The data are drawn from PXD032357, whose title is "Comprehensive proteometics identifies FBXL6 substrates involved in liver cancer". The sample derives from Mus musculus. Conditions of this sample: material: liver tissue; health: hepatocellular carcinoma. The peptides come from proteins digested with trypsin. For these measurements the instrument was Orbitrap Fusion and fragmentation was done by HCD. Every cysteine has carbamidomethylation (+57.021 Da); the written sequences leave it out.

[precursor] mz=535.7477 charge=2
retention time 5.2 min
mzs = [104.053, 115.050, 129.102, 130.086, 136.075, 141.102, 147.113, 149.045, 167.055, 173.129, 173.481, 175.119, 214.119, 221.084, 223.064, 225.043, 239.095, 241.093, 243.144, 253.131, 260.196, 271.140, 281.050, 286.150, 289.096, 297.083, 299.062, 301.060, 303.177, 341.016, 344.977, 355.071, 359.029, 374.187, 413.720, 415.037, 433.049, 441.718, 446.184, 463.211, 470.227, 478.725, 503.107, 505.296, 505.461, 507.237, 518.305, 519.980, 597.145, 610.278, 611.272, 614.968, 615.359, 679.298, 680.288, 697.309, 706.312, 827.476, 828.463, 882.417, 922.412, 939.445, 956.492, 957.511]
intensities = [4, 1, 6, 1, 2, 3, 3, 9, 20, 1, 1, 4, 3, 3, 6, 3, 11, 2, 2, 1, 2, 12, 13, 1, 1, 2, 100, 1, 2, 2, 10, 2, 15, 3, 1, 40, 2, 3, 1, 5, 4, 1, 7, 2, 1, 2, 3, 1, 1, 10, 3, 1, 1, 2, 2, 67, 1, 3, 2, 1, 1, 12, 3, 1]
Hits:
1. MK[+114.0429]SFCQR, probability 0.99
Mods: a diglycine remnant of ubiquitin on K2 | Mass error: +1.1 ppm | Matched intensity: 27% | Bond coverage: 6 of 6 | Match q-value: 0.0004 | Precursor neutral mass: 1069.481 Da
Ions assigned:
175.12	y1
303.18	y2
463.21	y3
610.28	y4
697.31	y5
939.45	y6
470.23	y6^2
374.19	b2
286.15	y2-NH3
446.18	y3-NH3
679.30	y5-H2O
680.29	y5-NH3
922.41	y6-NH3
104.05	imm. M